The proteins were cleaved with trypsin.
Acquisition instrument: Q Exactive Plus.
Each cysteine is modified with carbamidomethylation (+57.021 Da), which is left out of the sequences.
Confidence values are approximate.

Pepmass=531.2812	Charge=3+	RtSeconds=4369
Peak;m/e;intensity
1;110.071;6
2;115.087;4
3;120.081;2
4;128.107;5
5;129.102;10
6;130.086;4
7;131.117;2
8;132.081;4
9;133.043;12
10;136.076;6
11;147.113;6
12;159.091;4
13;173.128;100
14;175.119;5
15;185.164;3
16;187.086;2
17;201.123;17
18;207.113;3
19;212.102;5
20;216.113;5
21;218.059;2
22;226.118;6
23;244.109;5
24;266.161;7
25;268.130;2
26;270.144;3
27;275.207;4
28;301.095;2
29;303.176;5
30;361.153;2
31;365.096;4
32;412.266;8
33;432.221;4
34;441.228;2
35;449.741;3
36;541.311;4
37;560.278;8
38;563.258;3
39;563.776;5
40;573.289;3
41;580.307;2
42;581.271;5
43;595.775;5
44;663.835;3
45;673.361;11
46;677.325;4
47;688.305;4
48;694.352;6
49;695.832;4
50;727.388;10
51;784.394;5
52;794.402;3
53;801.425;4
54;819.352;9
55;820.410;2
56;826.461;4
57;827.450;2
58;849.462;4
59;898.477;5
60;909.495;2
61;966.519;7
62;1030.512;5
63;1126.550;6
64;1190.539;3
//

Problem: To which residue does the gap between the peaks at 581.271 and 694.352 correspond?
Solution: The residue mass of leucine or isoleucine (L/I) is 113.084, which matches the gap of 113.081.

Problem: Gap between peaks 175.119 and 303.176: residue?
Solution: Delta = 128.057; match: glutamine (Q) (residue mass 128.059).

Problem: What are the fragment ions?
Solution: 175.119 y1; 303.176 y2; 432.221 y3; 560.278 y4; 673.361 y5; 801.425 y6; 898.477 y7; 449.741 y7++; 212.102 b2; 581.271 b6; 694.352 b7; 784.394 y6-NH3; 441.228 y7-NH3++; 563.258 b6-H2O; 677.325 b7-NH3

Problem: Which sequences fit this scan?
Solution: NPNPSALPQLQEQR [fairly high]